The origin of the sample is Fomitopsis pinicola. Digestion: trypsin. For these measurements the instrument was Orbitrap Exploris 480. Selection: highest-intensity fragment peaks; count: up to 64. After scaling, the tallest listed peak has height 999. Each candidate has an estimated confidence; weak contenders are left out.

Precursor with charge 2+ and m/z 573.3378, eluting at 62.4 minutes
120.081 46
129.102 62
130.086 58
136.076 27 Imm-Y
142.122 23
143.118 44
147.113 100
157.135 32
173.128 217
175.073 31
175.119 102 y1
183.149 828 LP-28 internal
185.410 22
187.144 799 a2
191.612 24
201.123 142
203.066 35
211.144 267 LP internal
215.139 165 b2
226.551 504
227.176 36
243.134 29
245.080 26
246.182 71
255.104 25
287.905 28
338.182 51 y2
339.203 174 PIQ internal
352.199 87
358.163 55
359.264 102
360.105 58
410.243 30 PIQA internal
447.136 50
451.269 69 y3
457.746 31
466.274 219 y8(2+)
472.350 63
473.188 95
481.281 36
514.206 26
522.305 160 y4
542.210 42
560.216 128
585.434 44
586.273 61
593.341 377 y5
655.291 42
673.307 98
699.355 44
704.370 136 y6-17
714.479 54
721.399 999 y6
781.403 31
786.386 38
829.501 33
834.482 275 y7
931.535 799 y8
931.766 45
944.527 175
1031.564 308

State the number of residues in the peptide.
Peptide length = 10 residues.

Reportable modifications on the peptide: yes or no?
No modification to report.

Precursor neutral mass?
Neutral mass = 2 × (m/z − 1.00728) = 1144.661 Da.

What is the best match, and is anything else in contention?
TLPIQAALYR [confident, 99%]
Further peaks fit a co-eluting peptide: ISDDELILVK/2 at m/z 572.83, with 147.113 = y1; 201.123 = b2; 246.182 = y2; 359.264 = y3; 472.350 = y4; 560.216 = b5; 585.434 = y5; 673.307 = b6; 714.479 = y6; 786.386 = b7; 829.501 = y7; 944.527 = y8; 1031.564 = y9